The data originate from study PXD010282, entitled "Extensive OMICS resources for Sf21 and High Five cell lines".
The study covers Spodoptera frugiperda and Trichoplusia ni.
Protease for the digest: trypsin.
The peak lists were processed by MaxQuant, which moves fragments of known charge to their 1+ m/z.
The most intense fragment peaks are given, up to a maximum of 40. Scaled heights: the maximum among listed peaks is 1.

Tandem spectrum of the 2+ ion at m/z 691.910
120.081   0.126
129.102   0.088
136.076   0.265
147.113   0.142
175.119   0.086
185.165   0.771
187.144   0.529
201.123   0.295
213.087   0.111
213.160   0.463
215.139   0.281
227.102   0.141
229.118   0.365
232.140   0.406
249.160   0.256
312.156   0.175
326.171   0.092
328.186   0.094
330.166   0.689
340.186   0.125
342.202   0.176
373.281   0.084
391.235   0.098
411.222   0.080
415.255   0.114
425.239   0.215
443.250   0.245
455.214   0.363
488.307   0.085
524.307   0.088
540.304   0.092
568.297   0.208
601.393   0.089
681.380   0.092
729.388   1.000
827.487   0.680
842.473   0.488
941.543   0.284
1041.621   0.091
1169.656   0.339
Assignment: IVETLPELDLLK, probability 99%
Modified residues: none; Elemental formula: C64H111N13O20; Calculated mass: 1381.8068 Da; Share of listed intensity explained: 47%; Backbone bonds with an ion: 8 of 11; Neutral mass: 1381.805 Da; Cleavage: one end was not made by the enzyme; Residues the ladder does not order: I1-V2, P6-E7
Peak annotations:
y1-H2O: 129.10
y1: 147.11
a2: 185.17
b2: 213.16
int(VET-H2O): 312.16
int(VET): 330.17
int(LPE): 340.19
b3: 342.20
y3: 373.28
a4: 415.26
b4-H2O: 425.24
b4: 443.25
int(PELD): 455.21
y4: 488.31
int(PELDL): 568.30
y5: 601.39
int(PELDLL): 681.38
y7: 827.49
y9: 1041.62